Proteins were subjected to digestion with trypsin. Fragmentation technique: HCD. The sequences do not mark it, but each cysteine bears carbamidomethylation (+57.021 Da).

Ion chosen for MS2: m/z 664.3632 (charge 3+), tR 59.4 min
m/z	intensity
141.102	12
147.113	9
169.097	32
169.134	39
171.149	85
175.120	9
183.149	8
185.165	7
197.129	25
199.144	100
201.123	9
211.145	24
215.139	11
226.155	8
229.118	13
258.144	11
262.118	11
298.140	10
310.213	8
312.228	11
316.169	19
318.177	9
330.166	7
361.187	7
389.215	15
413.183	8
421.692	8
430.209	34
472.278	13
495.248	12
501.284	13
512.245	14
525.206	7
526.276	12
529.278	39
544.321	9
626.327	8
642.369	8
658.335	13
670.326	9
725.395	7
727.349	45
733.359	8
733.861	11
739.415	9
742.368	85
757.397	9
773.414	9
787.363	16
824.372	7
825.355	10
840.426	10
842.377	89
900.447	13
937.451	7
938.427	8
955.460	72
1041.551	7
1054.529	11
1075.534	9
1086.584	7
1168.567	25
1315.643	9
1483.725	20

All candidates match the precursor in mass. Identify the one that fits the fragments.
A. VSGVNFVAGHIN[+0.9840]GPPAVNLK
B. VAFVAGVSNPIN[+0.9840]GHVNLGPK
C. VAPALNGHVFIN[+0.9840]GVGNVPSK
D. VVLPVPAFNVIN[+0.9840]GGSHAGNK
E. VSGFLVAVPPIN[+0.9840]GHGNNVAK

Option: D; peptide: VVLPVPAFNVIN[+0.9840]GGSHAGNK.

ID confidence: secure, 99%
Peaks accounted for: y1 +K (147.113); y3 +GN (318.177); y4 +A (389.215); y5 +H (526.276); y7 +GS (670.326); y8 +G (727.349); y9 +N[+0.9840] (842.377); y9++ (421.692); y10 +I (955.460); y11 +V (1054.529); y12 +N (1168.567); y13 +F (1315.643); y15 +PA (1483.725); y15++ (742.368); y17++ +PV (840.426); b2 +VV (199.144); b3 +L (312.228); y9-H2O (824.372); y9-NH3 (825.355); y10-H2O (937.451); y10-NH3 (938.427); y15-H2O++ (733.359); y15-NH3++ (733.861); a2 (171.149); int. PA-CO (141.102); int. PA (169.097); int. PV-CO (169.134); int. LP-CO (183.149); int. PV (197.129); int. IN[+0.9840]-CO (201.123); int. LP (211.145); int. IN[+0.9840] (229.118); int. FN (262.118); int. VLP (310.213); int. PAF (316.169); int. FNV (361.187); int. PAFN (430.209); int. PAFNV (529.278); int. PVPAFN (626.327)